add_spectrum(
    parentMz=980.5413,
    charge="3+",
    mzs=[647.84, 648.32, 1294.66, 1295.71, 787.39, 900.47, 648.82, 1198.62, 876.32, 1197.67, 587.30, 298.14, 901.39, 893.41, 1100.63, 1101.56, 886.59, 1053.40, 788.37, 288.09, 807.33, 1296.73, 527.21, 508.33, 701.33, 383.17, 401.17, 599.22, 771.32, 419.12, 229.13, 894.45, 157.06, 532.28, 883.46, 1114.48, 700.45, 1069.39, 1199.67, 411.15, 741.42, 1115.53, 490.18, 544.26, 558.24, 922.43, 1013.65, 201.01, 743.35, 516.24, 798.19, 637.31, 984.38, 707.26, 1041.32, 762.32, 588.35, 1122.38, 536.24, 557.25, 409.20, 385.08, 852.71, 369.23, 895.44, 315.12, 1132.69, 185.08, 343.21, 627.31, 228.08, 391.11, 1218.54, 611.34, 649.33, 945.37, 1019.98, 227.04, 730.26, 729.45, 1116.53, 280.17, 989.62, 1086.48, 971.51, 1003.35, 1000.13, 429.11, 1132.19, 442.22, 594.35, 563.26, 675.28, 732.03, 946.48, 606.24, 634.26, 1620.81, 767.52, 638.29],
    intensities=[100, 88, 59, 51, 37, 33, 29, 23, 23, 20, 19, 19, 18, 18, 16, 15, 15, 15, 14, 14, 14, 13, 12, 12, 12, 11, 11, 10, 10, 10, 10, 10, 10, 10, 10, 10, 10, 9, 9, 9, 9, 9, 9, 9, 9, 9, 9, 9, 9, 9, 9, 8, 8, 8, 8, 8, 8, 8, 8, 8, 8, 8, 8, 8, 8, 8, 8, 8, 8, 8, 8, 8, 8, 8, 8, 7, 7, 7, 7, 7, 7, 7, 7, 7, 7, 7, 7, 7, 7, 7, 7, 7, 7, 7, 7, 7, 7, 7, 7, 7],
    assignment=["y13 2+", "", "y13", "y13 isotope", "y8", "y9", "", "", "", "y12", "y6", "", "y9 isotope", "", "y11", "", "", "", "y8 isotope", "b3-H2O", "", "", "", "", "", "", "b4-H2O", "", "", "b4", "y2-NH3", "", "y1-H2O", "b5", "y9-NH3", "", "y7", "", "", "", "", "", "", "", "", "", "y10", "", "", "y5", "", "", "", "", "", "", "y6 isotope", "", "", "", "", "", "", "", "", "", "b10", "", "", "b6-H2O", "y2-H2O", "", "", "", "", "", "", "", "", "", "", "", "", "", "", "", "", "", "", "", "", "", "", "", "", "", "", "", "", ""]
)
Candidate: AFSLILTEKEEVDGLPPSLLSLAAQAAR (confidence 0.90)
Mods: none
Elemental formula: C132H219N33O42
Bonds covered: 12 of 27
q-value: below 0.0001
Measured neutral mass: 2938.602 Da

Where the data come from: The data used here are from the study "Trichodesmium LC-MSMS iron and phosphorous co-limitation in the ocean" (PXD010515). The sample material stems from Trichodesmium erythraeum IMS101. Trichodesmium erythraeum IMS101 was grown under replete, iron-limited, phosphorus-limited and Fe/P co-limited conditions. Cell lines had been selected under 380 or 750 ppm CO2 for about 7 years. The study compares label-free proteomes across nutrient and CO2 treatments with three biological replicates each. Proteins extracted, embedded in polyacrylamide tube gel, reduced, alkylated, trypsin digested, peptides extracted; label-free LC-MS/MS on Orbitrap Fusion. Recorded for this sample: strain: IMS101. Protease: trypsin. Data were collected on Orbitrap Fusion. The fragment scans are low resolution (about ±0.5 m/z).